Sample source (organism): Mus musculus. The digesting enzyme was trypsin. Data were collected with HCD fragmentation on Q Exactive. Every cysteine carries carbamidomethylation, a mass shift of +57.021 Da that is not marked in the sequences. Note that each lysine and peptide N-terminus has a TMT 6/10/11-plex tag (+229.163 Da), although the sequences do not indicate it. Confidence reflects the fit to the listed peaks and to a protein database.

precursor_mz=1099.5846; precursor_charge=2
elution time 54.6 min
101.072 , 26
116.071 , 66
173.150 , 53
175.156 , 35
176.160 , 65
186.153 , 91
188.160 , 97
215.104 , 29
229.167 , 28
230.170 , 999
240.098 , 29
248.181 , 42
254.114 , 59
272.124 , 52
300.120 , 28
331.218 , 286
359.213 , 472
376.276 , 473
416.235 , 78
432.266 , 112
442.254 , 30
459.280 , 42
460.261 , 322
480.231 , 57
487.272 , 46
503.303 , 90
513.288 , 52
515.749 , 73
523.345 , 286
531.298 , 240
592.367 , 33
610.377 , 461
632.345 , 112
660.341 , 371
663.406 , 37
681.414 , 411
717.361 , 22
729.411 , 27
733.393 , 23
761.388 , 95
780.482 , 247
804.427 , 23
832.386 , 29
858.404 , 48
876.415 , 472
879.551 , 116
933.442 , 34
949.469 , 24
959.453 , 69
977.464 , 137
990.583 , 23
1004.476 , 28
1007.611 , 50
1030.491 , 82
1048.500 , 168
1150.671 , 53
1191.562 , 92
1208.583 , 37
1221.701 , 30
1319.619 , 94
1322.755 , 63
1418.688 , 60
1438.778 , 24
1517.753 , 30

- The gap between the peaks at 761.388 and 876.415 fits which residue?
  Measured gap 115.027 versus residue mass 115.027: a match to aspartate (D).

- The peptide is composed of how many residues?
  16 residues in total.

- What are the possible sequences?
  ETAETDTAE[Methyl]QVVASFK
Est. probability: 0.90

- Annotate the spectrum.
  376.276: y1; 523.345: y2; 610.377: y3; 681.414: y4; 780.482: y5; 879.551: y6; 1007.611: y7; 1150.671: y8; 1221.701: y9; 1322.755: y10; 359.213: b1; 460.261: b2; 531.298: b3; 660.341: b4; 761.388: b5; 876.415: b6; 977.464: b7; 1048.500: b8; 1191.562: b9; 1319.619: b10; 1418.688: b11; 1517.753: b12; 592.367: y3-H2O; 663.406: y4-H2O; 990.583: y7-NH3; 442.254: b2-H2O; 513.288: b3-H2O; 858.404: b6-H2O; 959.453: b7-H2O; 1030.491: b8-H2O; 331.218: a1; 432.266: a2; 503.303: a3; 632.345: a4; 733.393: a5; 949.469: a7; 215.104: int(AE[Methyl]); 254.114: int(E[Methyl]Q-H2O); 272.124: int(E[Methyl]Q); 101.072: imm. Q; 230.170: whole tag

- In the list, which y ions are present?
  y1, y2, y3, y4, y5, y6, y7, y8, y9 and y10.

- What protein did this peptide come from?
  Alpha-actinin-3 (Actn3, O88990), residues 827 to 842.